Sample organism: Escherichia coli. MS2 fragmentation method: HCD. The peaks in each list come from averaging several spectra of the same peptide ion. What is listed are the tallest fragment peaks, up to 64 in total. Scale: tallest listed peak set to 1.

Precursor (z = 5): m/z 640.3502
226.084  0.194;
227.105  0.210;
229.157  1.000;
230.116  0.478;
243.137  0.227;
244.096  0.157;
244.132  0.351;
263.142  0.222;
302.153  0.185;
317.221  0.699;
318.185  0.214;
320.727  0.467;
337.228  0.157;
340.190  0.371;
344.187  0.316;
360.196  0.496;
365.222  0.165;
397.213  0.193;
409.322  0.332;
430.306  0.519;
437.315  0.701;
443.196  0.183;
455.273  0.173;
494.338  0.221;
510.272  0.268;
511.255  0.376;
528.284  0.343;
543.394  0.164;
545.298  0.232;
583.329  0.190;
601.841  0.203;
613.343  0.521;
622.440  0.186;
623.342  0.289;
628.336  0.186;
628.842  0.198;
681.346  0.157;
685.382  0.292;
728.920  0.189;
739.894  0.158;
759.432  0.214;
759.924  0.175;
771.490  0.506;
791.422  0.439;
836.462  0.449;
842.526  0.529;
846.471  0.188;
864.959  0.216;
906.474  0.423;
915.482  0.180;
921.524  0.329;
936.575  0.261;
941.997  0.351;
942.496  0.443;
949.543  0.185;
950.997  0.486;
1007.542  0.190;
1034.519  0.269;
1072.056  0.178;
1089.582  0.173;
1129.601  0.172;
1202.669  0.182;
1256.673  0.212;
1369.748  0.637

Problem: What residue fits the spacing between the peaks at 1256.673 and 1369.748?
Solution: A residue mass of 113.084, that of leucine or isoleucine (L/I), matches the observed gap of 113.075.

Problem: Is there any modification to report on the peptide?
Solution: None to report.

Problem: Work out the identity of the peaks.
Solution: y3+ at 317.221, y4+ at 430.306, y5+ at 543.394, y6++ at 320.727, y7+ at 771.490, y8+ at 842.526, b3+ at 318.185, b10+ at 1256.673, b10++ at 628.842, b11+ at 1369.748, b11++ at 685.382, b13++ at 791.422, b14++ at 864.959, b15++ at 915.482, b16++ at 950.997, b17++ at 1007.542, b18++ at 1072.056, b15-H2O++ at 906.474, b16-H2O++ at 941.997, b16-NH3++ at 942.496, internal VAM at 302.153, internal PLLI at 437.315, internal MPLL at 455.273, internal PLLIG at 494.338

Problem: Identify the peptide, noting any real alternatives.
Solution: LGFIYQFHHLLPDFTALENVAMPLLIGK
Assignment confidence: high